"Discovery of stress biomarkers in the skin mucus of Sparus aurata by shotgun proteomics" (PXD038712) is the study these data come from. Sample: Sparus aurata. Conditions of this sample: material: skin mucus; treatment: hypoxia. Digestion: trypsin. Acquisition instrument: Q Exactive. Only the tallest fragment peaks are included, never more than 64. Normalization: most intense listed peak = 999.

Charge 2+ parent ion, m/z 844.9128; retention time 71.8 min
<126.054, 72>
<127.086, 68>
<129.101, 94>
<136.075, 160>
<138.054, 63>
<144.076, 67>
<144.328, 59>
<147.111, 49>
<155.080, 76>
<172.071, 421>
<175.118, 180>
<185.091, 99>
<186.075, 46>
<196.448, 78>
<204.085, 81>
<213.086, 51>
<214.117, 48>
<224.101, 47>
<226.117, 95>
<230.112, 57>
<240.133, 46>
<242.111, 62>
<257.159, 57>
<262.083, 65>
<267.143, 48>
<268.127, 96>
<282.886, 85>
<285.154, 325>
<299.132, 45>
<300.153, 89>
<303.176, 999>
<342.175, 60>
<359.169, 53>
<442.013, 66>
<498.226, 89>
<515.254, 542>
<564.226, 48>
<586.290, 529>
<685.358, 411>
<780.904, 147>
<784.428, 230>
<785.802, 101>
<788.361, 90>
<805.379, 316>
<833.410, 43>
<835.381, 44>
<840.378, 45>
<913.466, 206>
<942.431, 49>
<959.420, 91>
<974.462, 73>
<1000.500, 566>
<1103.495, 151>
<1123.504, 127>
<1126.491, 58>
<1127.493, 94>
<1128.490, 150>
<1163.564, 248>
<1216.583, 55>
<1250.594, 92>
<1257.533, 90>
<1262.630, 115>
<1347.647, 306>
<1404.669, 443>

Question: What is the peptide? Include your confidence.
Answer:
  NGLGPSYSEVVAPDQR, probability 0.99

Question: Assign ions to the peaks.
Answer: internal GP-28 (127.086) | Y immonium (136.075) | a2 (144.076) | internal GP (155.080) | b2 (172.071) | y1 (175.118) | internal PS (185.091) | internal PD (213.086) | internal GPS-18 (224.101) | internal GPS (242.111) | a3 (257.159) | b3-18 (267.143) | b3-17 (268.127) | b3 (285.154) | y2 (303.176) | b4 (342.175) | y4-17 (498.226) | y4 (515.254) | internal PSYSE (564.226) | y5 (586.290) | y6 (685.358) | y7 (784.428) | y8 (913.466) | y9 (1000.500) | y10 (1163.564) | y11 (1250.594) | y12 (1347.647) | y13 (1404.669)

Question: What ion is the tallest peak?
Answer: What appears at m/z 303.176 is y2, namely the last 2 residues (QR), charge 1+.